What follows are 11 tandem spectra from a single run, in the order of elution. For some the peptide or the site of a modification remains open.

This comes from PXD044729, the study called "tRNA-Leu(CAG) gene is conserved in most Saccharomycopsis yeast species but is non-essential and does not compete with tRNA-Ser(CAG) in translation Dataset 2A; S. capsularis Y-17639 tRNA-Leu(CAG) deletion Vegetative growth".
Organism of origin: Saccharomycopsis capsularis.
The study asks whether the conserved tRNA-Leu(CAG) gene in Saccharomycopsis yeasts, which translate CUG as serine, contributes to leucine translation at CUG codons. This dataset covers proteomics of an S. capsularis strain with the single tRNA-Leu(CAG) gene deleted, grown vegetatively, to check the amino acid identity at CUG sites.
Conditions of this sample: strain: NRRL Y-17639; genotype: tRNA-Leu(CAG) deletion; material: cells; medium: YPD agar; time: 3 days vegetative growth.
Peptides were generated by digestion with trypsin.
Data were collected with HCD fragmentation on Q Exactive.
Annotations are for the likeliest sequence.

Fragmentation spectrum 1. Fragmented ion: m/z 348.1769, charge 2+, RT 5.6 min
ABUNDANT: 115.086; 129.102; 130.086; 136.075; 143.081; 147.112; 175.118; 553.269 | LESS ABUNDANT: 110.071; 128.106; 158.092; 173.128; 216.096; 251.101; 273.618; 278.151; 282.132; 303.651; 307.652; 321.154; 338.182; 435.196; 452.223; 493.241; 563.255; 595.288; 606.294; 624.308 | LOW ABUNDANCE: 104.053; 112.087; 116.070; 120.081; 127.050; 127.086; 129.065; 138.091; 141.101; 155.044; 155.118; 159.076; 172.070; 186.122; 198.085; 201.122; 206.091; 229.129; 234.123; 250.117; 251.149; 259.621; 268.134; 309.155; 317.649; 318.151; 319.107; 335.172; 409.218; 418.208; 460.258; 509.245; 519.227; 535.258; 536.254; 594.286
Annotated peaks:
- y3 +YGR[+14.0157], 409.22
- y5 +GS, 553.27
- y6 +A, 624.31
- b2 +AA, 143.08
- y2-NH3, 229.13
- y5-H2O, 535.26
- y5-NH3, 536.25
- y5-H2O++, 268.13
- y6-H2O, 606.29
- y6-H2O++, 303.65
- a2, 115.09
- int(AGS-H2O), 198.09
- int(AGS), 216.10
- imm Y, 136.08
Proposed peptides:
  AAGSYGR[+14.0157] (65%)

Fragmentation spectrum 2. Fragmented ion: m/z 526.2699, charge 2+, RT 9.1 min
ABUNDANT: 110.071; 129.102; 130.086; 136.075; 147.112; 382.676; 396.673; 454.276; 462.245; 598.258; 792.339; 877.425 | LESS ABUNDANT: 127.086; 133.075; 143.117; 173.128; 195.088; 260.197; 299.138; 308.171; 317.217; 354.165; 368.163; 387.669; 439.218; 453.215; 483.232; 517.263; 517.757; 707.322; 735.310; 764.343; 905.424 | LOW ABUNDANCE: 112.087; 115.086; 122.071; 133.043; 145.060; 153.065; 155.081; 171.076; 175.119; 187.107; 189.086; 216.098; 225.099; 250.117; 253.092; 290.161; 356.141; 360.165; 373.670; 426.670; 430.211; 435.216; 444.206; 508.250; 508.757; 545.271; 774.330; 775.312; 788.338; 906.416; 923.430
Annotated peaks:
- y1 +K, 147.11
- y2 +I, 260.20
- y3 +G, 317.22
- y4 +H, 454.28
- b3 +YYR, 483.23
- b4 +D, 598.26
- b5++ +H, 368.16
- b6 +G, 792.34
- b6++, 396.67
- b7 +I, 905.42
- b7++, 453.22
- y1-H2O, 129.10
- y1-NH3, 130.09
- b6-H2O, 774.33
- b6-NH3, 775.31
- b6-H2O++, 387.67
- b7-H2O++, 444.21
- a2, 299.14
- a6, 764.34
- a7, 877.43
- prec-H2O++, 517.26
- prec-NH3++, 517.76
- int(HG), 195.09
- int(DH-CO), 225.10
- int(DH), 253.09
- int(HGI), 308.17
- imm H, 110.07
- imm R-NH3, 112.09
- imm Y, 136.08
Proposed peptides:
  YYRDHGIK (98%)
Residues the ladder does not order: Y1-R3

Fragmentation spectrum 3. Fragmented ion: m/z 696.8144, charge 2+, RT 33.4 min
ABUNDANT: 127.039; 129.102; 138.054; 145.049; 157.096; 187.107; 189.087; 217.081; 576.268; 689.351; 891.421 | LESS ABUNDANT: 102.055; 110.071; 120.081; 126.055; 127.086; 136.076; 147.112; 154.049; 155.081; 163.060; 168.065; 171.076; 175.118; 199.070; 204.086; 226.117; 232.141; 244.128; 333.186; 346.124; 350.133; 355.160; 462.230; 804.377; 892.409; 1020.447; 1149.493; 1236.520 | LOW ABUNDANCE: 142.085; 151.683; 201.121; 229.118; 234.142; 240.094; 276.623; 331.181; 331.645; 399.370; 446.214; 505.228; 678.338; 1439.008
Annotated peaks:
- y1 +R, 175.12
- y2 +G, 232.14
- y3 +T, 333.19
- y4 +E, 462.23
- y5 +N, 576.27
- y6 +L, 689.35
- y7 +N[+0.9840], 804.38
- y8 +S, 891.42
- y8++, 446.21
- y9 +E, 1020.45
- y10 +E, 1149.49
- y11 +S, 1236.52
- b2 +GV, 157.10
- b3 +S, 244.13
- b3-H2O, 226.12
- b4-H2O, 355.16
- a2, 129.10
- int(VS), 187.11
- int(SE-CO), 189.09
- int(SE-H2O), 199.07
- int(N[+0.9840]L-CO), 201.12
- int(SE), 217.08
- int(N[+0.9840]L), 229.12
- int(SEE), 346.12
- imm E, 102.06
Proposed peptides:
  GVSEESN[+0.9840]LNETGR (99%)
Residues the ladder does not order: G1-V2

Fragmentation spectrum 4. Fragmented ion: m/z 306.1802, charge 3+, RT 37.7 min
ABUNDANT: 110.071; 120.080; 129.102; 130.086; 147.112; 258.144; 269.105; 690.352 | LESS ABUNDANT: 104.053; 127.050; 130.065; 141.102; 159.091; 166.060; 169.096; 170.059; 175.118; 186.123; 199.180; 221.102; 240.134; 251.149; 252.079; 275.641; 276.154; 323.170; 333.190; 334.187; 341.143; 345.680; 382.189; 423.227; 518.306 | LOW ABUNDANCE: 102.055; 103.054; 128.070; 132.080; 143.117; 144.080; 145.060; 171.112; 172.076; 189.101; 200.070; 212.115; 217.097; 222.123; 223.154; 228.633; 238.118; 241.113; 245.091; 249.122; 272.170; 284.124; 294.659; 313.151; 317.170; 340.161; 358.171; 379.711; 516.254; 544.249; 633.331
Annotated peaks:
- y1 +K, 147.11
- y2 +W, 333.19
- y3 +K[+57.0215], 518.31
- y4 +D, 633.33
- y4++, 317.17
- y5 +G, 690.35
- y5++, 345.68
- y1-H2O, 129.10
- y1-NH3, 130.09
- a2, 199.18
- int(GDK[+57.0215]), 358.17
- int(GDK[+57.0215]W), 544.25
- imm W, 159.09
Proposed peptides:
  LLGDK[+57.0215]WK (90%)
Residues the ladder does not order: none

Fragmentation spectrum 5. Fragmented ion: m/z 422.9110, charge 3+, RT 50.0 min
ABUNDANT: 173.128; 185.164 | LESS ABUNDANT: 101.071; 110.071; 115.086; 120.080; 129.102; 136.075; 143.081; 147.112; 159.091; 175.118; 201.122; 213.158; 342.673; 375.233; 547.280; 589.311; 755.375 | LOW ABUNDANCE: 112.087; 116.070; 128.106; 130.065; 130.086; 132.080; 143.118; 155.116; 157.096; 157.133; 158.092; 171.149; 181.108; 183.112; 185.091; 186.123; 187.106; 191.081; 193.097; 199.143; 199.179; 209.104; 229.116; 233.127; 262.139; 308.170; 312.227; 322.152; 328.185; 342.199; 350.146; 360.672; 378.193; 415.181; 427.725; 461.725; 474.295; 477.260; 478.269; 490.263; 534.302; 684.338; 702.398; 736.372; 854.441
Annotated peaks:
- y1 +R, 175.12
- y3 +SL, 375.23
- y4 +N[+0.9840], 490.26
- y5 +G, 547.28
- y6 +H, 684.34
- y6++, 342.67
- y7 +A, 755.38
- y7++, 378.19
- y8 +V, 854.44
- y8++, 427.73
- y9++ +V, 477.26
- b2 +TV, 201.12
- y1-NH3, 158.09
- b2-H2O, 183.11
- a2, 173.13
- int(VV-CO), 171.15
- int(AH-CO), 181.11
- int(VL-CO), 185.16
- int(VV), 199.14
- int(AH), 209.10
- int(VL), 213.16
- int(VAH), 308.17
- int(VLV), 312.23
- imm H, 110.07
- imm R-NH3, 112.09
Proposed peptides:
  TVLVVAHGN[+0.9840]SLR (99%)
Residues the ladder does not order: T1-V2, S10-L11

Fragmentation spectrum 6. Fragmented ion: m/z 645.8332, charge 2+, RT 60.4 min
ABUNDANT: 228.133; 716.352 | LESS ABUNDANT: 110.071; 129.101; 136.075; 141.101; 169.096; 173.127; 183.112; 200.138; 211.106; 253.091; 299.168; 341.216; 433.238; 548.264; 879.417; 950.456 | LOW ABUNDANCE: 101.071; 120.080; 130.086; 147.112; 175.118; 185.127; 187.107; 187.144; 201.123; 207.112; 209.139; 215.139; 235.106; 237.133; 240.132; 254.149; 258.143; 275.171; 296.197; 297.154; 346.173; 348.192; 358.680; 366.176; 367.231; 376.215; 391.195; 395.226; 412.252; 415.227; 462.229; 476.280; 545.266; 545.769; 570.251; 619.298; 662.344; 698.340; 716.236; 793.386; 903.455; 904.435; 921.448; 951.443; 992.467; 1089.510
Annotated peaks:
- y1 +K, 147.11
- y2 +Q, 275.17
- y3 +T, 376.22
- y4 +G, 433.24
- y5 +N[+0.9840], 548.26
- y6 +A, 619.30
- y7 +P, 716.35
- y7++, 358.68
- y8 +Y, 879.42
- y9 +A, 950.46
- b2 +LN, 228.13
- b3 +I, 341.22
- b4 +A, 412.25
- y1-H2O, 129.10
- y1-NH3, 130.09
- y2-NH3, 258.14
- y4-H2O, 415.23
- y7-H2O, 698.34
- b2-NH3, 211.11
- b4-NH3, 395.23
- a2, 200.14
- int(PA-CO), 141.10
- int(PA), 169.10
- int(IA), 185.13
- int(AY-CO), 207.11
- int(AY), 235.11
- int(NIA), 299.17
- int(IAY), 348.19
- int(NIAY), 462.23
- int(PAN[+0.9840]GTQ), 570.25
- imm Q, 101.07
- imm Y, 136.08
Proposed peptides:
  LNIAYPAN[+0.9840]GTQK (99%)
Residues the ladder does not order: L1-N2

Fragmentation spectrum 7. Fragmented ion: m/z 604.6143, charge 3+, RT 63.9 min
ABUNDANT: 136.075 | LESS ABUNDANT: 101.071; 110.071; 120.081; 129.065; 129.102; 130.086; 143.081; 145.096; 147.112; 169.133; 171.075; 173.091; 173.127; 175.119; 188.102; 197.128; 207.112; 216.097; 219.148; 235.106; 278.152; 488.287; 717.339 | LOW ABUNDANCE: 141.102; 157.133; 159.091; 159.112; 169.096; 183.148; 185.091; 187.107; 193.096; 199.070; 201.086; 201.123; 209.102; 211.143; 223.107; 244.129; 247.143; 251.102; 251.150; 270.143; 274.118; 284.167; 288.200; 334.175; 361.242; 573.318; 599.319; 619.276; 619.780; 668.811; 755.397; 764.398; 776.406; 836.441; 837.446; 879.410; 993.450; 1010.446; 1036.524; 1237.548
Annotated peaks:
- y1 +R, 175.12
- y2 +L, 288.20
- y10, 1237.55
- y10++, 619.28
- imm H, 110.07
- imm F, 120.08
- imm W, 159.09
- y10++ isotope, 619.78
Proposed peptides:
  KIFGELDASHDSWLR with a calcium ion in place of two protons (+37.947 Da); the site is not settled (15%)
  QSPNMRENYSFYFK isolated at M+1 (10%)

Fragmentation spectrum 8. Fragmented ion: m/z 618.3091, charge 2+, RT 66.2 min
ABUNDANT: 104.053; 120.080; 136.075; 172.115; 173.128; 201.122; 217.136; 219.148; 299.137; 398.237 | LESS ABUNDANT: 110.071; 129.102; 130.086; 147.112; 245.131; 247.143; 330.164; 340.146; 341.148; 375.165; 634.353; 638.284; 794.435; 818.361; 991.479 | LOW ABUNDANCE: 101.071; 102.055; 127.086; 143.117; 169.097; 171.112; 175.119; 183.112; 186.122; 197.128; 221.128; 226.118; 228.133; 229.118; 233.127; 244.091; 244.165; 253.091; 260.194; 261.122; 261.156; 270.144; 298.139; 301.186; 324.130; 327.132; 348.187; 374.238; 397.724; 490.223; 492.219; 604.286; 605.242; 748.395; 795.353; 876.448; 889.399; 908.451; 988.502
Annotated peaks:
- y1 +K, 147.11
- y2 +I, 260.19
- y3 +N, 374.24
- y5 +PY, 634.35
- y6 +N, 748.40
- y8 +GA, 876.45
- y9 +N[+0.9840], 991.48
- b2 +ML, 245.13
- y1-H2O, 129.10
- y1-NH3, 130.09
- a2, 217.14
- int(N[+0.9840]GA), 244.09
- int(NPY), 375.17
- imm M, 104.05
- imm Y, 136.08
Proposed peptides:
  MLN[+0.9840]GANPYNIK (90%)
Residues the ladder does not order: M1-L2, G4-A5, P7-Y8

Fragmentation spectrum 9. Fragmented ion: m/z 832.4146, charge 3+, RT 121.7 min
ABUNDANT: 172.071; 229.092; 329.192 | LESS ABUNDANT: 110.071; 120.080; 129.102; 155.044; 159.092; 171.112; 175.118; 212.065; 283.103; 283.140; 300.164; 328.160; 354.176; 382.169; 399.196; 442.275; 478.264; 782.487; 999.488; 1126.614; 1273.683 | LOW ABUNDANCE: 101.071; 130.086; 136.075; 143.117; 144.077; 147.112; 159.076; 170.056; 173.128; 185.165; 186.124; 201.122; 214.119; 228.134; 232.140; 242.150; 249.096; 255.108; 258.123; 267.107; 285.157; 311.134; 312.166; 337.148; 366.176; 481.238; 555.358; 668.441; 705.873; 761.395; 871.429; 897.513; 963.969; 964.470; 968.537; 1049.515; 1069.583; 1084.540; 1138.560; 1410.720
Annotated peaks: no ion series assigned
Proposed peptides: no confident match

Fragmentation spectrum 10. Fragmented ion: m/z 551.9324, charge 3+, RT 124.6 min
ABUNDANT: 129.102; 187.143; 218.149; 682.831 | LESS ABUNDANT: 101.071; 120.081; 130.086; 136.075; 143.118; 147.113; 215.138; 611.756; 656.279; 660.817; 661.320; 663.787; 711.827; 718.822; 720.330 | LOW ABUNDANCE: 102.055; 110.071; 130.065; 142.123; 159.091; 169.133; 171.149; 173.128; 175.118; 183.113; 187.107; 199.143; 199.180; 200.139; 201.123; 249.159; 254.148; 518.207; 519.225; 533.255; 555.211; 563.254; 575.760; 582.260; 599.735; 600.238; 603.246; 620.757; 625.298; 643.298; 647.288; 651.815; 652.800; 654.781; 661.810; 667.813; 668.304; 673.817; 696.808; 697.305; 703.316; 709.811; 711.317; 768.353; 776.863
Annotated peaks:
- y1 +K, 147.11
- y5, 555.21
- y11++, 582.26
- y12++ +Y, 663.79
- y13++ +L, 720.33
- y14++ +L, 776.86
- b2 +TL, 215.14
- y1-H2O, 129.10
- y1-NH3, 130.09
- y12-H2O++, 654.78
- y13-H2O++, 711.32
- y13-NH3++, 711.83
- y14-NH3++, 768.35
- a2, 187.14
- imm F, 120.08
- imm Y, 136.08
Proposed peptides:
  TLLYGGLFAYPADSK with a calcium ion in place of two protons (+37.947 Da) (unlocalised) (40%)

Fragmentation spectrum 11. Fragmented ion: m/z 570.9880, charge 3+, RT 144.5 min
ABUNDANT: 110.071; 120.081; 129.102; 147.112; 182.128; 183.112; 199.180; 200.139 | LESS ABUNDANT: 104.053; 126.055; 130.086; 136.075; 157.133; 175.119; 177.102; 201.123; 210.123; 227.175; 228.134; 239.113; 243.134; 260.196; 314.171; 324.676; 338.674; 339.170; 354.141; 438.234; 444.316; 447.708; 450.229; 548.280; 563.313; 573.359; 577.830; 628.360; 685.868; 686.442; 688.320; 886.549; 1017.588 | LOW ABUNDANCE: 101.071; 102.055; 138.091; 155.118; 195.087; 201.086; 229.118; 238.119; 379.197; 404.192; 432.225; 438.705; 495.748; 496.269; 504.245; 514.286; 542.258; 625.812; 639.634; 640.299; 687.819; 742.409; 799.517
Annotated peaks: no ion series assigned
Proposed peptides: no reliable match